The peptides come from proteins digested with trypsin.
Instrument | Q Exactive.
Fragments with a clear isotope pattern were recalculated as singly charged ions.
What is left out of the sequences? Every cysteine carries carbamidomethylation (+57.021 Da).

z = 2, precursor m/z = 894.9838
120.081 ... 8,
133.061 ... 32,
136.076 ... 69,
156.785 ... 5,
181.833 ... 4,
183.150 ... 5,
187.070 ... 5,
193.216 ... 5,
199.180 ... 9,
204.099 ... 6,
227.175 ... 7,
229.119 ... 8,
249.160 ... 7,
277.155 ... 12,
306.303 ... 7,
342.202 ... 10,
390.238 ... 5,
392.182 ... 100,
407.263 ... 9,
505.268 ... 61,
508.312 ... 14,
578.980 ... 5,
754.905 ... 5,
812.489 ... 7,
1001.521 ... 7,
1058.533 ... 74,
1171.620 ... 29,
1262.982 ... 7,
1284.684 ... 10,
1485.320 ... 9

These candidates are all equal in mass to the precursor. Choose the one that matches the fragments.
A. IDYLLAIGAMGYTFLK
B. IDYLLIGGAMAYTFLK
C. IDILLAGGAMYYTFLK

Option B, IDYLLIGGAMAYTFLK.

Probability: 0.99
Fragment matches:
b3	392.18
y10	1058.53
imm. Y	136.08
b4	505.27
y11	1171.62
y4	508.31
int(YL)	277.16
y12	1284.68
y3	407.26
int(LL-CO)	199.18
b2	229.12
imm. F	120.08
int(YL-CO)	249.16
y9	1001.52
int(LL)	227.18
y3-NH3	390.24